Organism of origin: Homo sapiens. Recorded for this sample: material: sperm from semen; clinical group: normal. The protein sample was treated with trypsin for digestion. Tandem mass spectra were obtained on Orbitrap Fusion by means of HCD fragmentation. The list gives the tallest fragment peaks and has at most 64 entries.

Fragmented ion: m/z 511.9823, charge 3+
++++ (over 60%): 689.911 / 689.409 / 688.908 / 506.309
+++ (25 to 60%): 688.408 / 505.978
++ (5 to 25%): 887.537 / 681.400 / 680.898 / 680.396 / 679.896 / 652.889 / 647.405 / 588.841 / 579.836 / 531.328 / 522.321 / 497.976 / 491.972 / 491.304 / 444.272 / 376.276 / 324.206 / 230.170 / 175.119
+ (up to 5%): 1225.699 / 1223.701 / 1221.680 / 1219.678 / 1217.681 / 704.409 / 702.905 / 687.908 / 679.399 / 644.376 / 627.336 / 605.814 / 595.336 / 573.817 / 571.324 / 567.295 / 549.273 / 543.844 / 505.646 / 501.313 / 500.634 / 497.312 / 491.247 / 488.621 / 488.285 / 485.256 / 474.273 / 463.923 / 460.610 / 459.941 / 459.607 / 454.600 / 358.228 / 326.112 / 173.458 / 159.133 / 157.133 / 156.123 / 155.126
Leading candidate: [TMT6plex]-QK[TMT6plex]GDRDK[TMT6plex] [90%]
Monoisotopic mass: 1532.9243 Da; Share of listed intensity explained: 34%; Bonds covered: 4 of 6; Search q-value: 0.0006; Protein match: Outer dense fiber protein 2 (ODF2, Q5BJF6); Location: 393-399; Taxon: Homo sapiens; Neutral mass: 1532.925 Da; Residues the ladder does not order: K2-D4
Fragment ions:
intact tag: 230.17
y3++: 324.21
b1: 358.23
y1: 376.28
b4++: 444.27
y2-NH3: 474.27
y2: 491.30
prec-H2O+++: 505.98
prec-NH3+++: 506.31
b5++: 522.32
b6-NH3++: 571.32
b6++: 579.84
y3: 647.41
b4: 887.54